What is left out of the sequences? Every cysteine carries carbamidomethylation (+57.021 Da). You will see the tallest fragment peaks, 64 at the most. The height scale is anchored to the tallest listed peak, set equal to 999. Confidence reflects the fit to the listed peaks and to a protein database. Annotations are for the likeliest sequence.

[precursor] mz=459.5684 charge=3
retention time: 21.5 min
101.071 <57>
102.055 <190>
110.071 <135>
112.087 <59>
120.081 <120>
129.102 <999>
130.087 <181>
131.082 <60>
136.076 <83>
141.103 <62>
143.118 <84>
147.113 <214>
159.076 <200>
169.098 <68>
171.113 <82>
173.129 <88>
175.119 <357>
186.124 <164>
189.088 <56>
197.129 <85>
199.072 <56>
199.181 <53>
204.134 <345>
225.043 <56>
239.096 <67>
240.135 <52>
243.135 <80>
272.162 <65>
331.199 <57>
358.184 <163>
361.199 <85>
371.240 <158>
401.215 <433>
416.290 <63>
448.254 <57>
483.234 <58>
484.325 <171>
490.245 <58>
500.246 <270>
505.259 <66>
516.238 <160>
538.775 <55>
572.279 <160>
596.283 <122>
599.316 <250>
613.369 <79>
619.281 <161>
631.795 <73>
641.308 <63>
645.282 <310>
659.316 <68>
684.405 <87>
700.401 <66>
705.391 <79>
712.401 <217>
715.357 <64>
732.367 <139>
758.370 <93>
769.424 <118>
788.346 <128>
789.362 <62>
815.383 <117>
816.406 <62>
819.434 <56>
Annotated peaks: 175.119 y1 +R, 361.199 y2 +W, 490.245 y3 +E, 619.281 y4 +E, 732.367 y5 +I, 538.775 y8 2+ +SEK, 596.283 y9 2+ +D, 186.124 b2 +GK, 169.098 b2-NH3, 102.055 imm. E, 112.087 imm. R-NH3
Matches:
- GKDSEKIEEWR | 0.90
Formula: C59H93N17O21; Calculated mass: 1375.6732 Da; Mass error: +7.4 ppm; Matched intensity: 17%; Bonds covered: 7 of 10; Neutral mass: 1375.683 Da; Residues whose order the peaks leave open: G1-K2, S4-K6
Further peaks fit a co-eluting peptide: TGLEDPER (2+), giving 159.076 b2, 272.162 b3, 401.215 y3, 516.238 y4, 645.282 y5, 758.370 y6

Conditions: The study covers Homo sapiens and Mus musculus. Conditions of this sample: strain: hiPSC-derived induced neurons; material: induced neurons; time: 3 weeks; extract: postsynaptic density fraction. Cleavage enzyme: trypsin. Mass spectrometer: Q Exactive. Fragmentation method: HCD.